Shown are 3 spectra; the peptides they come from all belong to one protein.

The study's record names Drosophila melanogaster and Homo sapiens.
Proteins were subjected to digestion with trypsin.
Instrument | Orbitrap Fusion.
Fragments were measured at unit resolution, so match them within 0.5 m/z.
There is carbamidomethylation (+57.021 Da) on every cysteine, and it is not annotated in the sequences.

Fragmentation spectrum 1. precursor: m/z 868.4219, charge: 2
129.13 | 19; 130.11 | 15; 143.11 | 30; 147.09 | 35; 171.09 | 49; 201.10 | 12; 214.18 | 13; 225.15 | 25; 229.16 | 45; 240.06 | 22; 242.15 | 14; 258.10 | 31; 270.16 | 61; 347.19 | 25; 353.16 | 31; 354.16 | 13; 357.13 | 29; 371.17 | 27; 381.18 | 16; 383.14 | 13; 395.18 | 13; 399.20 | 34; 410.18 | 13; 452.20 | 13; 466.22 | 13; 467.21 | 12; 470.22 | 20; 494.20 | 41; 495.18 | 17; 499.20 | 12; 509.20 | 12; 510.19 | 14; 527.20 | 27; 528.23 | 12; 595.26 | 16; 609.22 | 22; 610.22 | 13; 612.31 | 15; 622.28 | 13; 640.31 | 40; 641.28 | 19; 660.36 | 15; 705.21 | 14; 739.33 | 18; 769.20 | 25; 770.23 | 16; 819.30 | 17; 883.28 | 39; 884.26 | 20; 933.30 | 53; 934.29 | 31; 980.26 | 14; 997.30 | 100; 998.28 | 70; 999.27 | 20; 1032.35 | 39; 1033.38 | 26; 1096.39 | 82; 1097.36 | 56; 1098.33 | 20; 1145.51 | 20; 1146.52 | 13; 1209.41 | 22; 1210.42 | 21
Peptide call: GLVEQLVNNCDM(+15.99)SIK
Confidence: 99%
Peak assignments: 129.13 y1-H2O, 143.11 a2, 147.09 y1, 171.09 b2, 242.15 a3 or y2-H2O, 270.16 b3, 347.19 y3, 371.17 a4, 381.18 b4-H2O, 399.20 b4, 494.20 y4, 495.18 y4 13C, 499.20 a5 or y8++, 509.20 b5-H2O, 510.19 b5-NH3, 527.20 b5, 528.23 b5 13C, 609.22 y5, 612.31 a6, 622.28 b6-H2O, 640.31 b6, 641.28 b6 13C, 739.33 b7, 769.20 y6, 770.23 y6 13C, 883.28 y7, 884.26 y7 13C, 997.30 y8, 998.28 y8 13C, 1096.39 y9, 1097.36 y9 13C, 1209.41 y10, 1210.42 y10 13C

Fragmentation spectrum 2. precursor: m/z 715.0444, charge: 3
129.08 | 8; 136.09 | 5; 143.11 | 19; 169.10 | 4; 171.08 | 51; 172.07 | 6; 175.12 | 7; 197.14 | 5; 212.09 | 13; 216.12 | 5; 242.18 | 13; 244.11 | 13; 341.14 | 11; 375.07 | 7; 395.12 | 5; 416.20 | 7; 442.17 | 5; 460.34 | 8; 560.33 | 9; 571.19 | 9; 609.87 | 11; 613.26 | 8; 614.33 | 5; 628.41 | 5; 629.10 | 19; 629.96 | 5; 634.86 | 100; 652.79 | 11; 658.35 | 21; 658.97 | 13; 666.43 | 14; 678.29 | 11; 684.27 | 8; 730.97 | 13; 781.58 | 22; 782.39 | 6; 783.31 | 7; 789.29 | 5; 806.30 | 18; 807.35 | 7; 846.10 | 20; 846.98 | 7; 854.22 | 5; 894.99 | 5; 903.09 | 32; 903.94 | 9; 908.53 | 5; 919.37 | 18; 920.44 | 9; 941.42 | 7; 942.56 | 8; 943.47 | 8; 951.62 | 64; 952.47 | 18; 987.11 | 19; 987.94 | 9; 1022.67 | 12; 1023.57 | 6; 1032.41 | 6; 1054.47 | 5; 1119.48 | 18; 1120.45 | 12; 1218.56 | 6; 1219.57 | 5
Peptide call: VAAPNETEIVSILQNTCKR
Confidence: 99%
Peak assignments: 143.11 a2, 171.08 b2, 175.12 y1, 242.18 b3, 460.34 y7++, 560.33 y9++, 609.87 y10++, 634.86 y16+++, 658.35 y17+++ or y11-NH3++, 666.43 y11++, 678.29 y5, 730.97 y12++, 781.58 y13++ or b15-H2O++, 789.29 y6-NH3, 806.30 y6, 807.35 y6 13C, 846.10 y14++, 903.09 y15++, 919.37 y7, 920.44 y7 13C, 942.56 y16-H2O++, 951.62 y16++, 987.11 y17++, 1022.67 y18++, 1032.41 y8, 1119.48 y9, 1120.45 y9 13C, 1218.56 y10, 1219.57 y10 13C

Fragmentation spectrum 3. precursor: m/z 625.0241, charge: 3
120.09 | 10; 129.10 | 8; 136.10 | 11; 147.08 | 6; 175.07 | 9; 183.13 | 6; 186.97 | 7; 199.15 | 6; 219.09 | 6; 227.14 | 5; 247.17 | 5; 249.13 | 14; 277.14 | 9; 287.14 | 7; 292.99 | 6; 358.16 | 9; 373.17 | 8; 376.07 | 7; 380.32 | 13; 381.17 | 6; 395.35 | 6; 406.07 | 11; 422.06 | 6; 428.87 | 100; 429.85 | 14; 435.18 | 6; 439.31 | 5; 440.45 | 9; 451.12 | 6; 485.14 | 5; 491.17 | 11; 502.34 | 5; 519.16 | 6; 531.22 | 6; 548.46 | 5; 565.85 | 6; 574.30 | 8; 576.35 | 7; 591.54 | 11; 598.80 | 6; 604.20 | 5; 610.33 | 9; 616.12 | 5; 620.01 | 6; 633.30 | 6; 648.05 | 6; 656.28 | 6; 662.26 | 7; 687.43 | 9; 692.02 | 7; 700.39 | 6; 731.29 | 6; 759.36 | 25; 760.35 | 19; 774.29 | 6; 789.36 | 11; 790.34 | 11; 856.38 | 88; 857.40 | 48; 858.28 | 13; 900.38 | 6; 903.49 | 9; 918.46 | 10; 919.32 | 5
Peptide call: LYELLTQGVPPNLIFR
Confidence: 99%
Peak assignments: 120.09 imm(F), 136.10 imm(Y), 175.07 y1, 249.13 a2, 277.14 b2, 380.32 y6++, 406.07 b3, 428.87 y7++, 435.18 y3, 519.16 b4, 662.26 y5, 759.36 y6, 790.34 y14-NH3++ or y14-H2O++, 856.38 y7, 857.40 y7 13C, 900.38 b8-H2O, 918.46 b8, 919.32 b8 13C

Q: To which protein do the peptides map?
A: Replication factor C subunit 3 (RfC38, Q7KLW6, Drosophila melanogaster).

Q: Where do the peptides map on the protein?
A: VAAPNETEIVSILQNTCKR (223-241), LYELLTQGVPPNLIFR (317-332), GLVEQLVNNCDMSIK (333-347).

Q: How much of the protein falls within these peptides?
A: The protein has 395 residues and they cover 50 of them (13%).